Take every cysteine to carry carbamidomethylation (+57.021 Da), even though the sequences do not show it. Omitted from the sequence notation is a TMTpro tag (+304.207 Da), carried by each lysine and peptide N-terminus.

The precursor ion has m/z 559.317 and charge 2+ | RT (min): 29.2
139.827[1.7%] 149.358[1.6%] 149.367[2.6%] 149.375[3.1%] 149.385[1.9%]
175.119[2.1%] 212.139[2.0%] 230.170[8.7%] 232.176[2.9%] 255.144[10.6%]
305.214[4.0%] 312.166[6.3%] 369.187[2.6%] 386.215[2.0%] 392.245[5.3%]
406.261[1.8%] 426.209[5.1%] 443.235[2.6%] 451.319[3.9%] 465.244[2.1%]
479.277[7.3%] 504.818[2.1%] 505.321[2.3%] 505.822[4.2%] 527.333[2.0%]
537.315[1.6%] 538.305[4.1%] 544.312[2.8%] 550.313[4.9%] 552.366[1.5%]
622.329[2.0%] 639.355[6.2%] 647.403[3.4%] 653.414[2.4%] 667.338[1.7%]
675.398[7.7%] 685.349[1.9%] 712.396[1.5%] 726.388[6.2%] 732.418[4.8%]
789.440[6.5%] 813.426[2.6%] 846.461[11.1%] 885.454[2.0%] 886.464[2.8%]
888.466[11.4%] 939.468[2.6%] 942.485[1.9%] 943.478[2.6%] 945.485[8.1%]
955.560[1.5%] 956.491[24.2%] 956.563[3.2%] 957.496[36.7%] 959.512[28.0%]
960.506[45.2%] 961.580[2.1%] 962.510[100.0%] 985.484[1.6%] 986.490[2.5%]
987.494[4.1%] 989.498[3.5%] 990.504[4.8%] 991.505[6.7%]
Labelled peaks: 175.12 is y1, 386.22 is y4, 443.24 is y5, 639.36 is y7, 726.39 is y8, 392.25 is b1, 479.28 is b2, 675.40 is b4, 732.42 is b5, 789.44 is b6, 846.46 is b7, 255.14 is y2-NH3, 312.17 is y3-NH3, 369.19 is y4-NH3, 426.21 is y5-NH3, 622.33 is y7-NH3, 647.40 is a4, 550.31 is parent-H2O++, 465.24 is internal-PVGGGP, 305.21 is cleaved tag
Sequences that fit:
#1 SSPVGGGPR | almost certain, 99%
Mods: only the fixed ones
Elemental formula: C41[13C]7H81N13[15N]2O15
Calculated mass: 1116.6212 Da
Intensity explained: 22%
Bonds covered: 7 of 8
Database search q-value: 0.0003
Protein match: Cdc42 effector protein 1 (CDC42EP1, Q00587)
Residues: 302-310
Neutral mass: 1116.619 Da

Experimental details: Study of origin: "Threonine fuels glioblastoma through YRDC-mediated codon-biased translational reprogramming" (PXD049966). Source species: Homo sapiens. Sample details: strain: GSC456; material: glioblastoma stem cells; health: glioblastoma; fraction: 04. Digestion was done with trypsin. Fragmentation was carried out by HCD, with Orbitrap Fusion Lumos as the instrument.